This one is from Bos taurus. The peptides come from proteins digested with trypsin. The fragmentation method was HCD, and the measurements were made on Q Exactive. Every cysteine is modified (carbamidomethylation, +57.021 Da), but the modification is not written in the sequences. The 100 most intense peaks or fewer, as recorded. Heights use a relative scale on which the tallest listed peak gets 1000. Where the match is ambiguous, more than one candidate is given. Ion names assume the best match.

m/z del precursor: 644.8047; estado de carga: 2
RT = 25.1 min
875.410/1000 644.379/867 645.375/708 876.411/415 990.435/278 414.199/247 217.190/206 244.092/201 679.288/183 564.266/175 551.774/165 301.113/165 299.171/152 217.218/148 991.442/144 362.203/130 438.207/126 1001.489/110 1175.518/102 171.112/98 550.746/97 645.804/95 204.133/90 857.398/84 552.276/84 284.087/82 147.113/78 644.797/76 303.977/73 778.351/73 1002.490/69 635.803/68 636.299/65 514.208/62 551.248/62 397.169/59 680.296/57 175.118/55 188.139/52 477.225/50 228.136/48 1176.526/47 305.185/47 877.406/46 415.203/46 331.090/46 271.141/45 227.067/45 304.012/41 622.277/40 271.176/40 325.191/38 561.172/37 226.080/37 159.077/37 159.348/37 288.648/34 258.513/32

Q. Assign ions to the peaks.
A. 147.113 y1, 159.077 int GT, 171.112 b2, 204.133 y2, 244.092 int QD, 271.176 a3, 299.171 b3, 301.113 int GQD, 305.185 y3, 362.203 y4, 397.169 b4-NH3, 414.199 b4, 415.203 b4 iso1, 438.207 y9++, 477.225 y5, 550.746 y11-H2O++, 551.248 y11-H2O++ iso1, 564.266 y6, 635.803 prec-H2O++, 636.299 prec-H2O++ iso1, 679.288 y7, 680.296 y7 iso1, 778.351 y8, 857.398 y9-H2O, 875.410 y9, 876.411 y9 iso1, 990.435 y10, 991.442 y10 iso1, 1175.518 y12, 1176.526 y12 iso1

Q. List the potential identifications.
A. LGQDPVDSDGTGK (near certain, 99%)

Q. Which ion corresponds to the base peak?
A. At m/z 875.410: y9, corresponding to the last 9 residues (PVDSDGTGK), charge 1+.

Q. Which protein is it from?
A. Chromosome 23 C6orf47 homolog (C23H6orf47, A0AAA9SWL7), residues 114 to 126.